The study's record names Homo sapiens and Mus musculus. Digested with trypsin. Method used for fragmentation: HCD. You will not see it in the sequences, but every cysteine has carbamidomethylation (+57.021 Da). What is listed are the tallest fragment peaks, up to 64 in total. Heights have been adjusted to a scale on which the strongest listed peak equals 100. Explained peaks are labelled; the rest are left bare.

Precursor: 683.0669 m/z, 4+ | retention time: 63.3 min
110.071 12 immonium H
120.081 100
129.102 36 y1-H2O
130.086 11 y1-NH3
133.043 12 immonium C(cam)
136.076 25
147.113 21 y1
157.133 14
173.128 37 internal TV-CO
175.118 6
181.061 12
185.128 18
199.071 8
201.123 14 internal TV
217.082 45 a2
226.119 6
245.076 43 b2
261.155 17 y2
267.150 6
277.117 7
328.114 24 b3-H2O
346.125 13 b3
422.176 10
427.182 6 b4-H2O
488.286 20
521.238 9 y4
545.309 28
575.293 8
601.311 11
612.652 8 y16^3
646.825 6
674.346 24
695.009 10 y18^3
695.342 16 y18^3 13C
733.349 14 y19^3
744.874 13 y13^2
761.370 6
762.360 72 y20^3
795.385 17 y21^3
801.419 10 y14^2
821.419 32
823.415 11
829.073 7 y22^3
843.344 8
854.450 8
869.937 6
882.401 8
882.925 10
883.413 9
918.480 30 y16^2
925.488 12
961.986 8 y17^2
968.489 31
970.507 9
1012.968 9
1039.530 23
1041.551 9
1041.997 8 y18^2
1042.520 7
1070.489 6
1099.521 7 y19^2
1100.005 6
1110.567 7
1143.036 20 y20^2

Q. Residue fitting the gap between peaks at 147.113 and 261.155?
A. Subtraction gives 114.042, which matches the residue mass of asparagine (N) (114.043).

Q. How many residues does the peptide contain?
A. Length: 24 residues.

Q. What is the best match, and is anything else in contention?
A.
- DETVSDCSPHIANIGRLVEDMENK	0.99
Looks chimeric with: LATGSDDNCAAFFEGPPFK (3+, m/z 681.97): b2 185.128, y4 488.286, y5 545.309, y6 674.346, y7 821.419, y8 968.489, y9 1039.530, y10 1110.567